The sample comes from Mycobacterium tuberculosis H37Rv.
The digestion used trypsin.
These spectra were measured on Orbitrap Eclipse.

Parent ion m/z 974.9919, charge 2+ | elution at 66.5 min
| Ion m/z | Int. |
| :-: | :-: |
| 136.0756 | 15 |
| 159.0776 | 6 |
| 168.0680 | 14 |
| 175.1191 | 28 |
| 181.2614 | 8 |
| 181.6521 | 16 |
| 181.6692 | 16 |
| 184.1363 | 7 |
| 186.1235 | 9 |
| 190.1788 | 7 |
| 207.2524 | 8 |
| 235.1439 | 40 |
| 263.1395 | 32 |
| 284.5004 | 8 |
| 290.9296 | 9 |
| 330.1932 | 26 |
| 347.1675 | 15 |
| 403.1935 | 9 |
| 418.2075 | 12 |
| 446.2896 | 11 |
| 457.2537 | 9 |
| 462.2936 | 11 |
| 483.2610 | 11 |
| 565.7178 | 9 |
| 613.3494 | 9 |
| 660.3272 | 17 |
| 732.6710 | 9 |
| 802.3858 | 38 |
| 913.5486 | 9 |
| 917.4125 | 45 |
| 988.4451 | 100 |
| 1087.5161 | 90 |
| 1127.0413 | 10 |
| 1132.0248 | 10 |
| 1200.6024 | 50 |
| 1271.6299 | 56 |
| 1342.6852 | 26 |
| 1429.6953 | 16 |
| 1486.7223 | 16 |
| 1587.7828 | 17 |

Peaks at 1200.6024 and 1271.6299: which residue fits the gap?
Observed 71.0275, residue mass 71.0371, matched to alanine (A).

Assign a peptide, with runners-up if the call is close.
VYVTGSAALVADQQQAGDR
Reliability: 99%

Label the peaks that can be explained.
[(175.1191, "y1"), (347.1675, "y3"), (418.2075, "y4"), (802.3858, "y7"), (917.4125, "y8"), (988.4451, "y9"), (1087.5161, "y10"), (1200.6024, "y11"), (1271.6299, "y12"), (1342.6852, "y13"), (1429.6953, "y14"), (1486.7223, "y15"), (1587.7828, "y16"), (263.1395, "b2"), (660.3272, "b7-H2O"), (235.1439, "a2"), (159.0776, "internal TG"), (136.0756, "Y immonium")]

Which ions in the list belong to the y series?
y1, y3, y4, y7, y8, y9, y10, y11, y12, y13, y14, y15 and y16.

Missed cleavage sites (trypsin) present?
No.

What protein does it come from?
Siderophore exporter MmpL5 (mmpL5, P9WJV1), residues 184 to 202.